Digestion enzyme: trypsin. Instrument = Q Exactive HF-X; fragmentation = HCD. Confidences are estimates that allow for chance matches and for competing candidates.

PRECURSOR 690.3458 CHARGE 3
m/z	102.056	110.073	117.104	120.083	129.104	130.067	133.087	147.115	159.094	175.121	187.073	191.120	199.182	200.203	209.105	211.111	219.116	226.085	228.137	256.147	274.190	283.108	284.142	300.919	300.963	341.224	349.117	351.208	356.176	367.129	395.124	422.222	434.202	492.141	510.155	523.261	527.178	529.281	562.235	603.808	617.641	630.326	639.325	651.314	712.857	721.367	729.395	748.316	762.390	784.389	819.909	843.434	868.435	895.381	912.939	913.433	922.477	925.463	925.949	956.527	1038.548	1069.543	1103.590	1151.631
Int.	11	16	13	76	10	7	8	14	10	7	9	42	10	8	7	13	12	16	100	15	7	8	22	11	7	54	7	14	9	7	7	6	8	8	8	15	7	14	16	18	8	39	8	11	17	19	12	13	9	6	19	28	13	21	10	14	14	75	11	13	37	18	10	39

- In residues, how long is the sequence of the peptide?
  The peptide is 17 residues long.

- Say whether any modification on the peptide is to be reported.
  No, none.

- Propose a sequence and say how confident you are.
  * AFPWYDWFLNVTTSHGK (prob. 99%)

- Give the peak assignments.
  - imm(H), 110.073
- imm(F), 120.083
- y1-H2O, 129.104
- y1, 147.115
- imm(W), 159.094
- a2, 191.120
- b2, 219.116
- y8++, 422.222
- y5, 529.281
- PWYD internal, 562.235
- y15+++, 617.641
- y6, 630.326
- y7, 729.395
- PWYDW internal, 748.316
- y13++, 784.389
- y8, 843.434
- y14-H2O++, 868.435
- PWYDWF internal, 895.381
- y15++, 925.949
- y9, 956.527
- y10, 1103.590
Likely also present: ENGEDVFAHFSAIQGDGFK (3+), giving y3 351.208, y6 651.314, y9 922.477, y10 1069.543